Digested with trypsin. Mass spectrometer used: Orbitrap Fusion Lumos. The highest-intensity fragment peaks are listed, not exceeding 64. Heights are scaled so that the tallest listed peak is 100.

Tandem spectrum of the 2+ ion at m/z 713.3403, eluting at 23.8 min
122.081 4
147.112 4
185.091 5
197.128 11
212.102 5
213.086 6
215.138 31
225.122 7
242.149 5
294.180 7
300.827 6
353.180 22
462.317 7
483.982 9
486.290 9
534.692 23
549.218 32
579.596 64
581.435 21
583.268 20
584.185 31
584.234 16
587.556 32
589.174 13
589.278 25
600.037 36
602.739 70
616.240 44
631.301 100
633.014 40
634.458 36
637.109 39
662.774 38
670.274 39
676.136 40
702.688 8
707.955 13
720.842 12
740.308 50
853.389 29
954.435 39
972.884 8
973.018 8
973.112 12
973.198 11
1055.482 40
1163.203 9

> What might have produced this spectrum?
EIQTTLDSDEFK (0.99)

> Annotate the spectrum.
147.112	y1
215.138	a2
225.122	b2-H2O
294.180	y2
353.180	b3-H2O
583.268	y10-H2O²⁺
740.308	y6
853.389	y7
954.435	y8
1055.482	y9

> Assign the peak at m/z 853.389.
Peak at m/z 853.389, assigned y7: the last 7 residues (LDSDEFK), charge 1+.

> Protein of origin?
Uncharacterized protein (SS50377_25602, A0A9P8RWF4), residues 561 to 572; number of other genes with the same peptide: 4.

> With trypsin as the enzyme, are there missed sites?
There are none.

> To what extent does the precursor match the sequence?
Computed m/z 713.3408, giving -0.7 ppm error.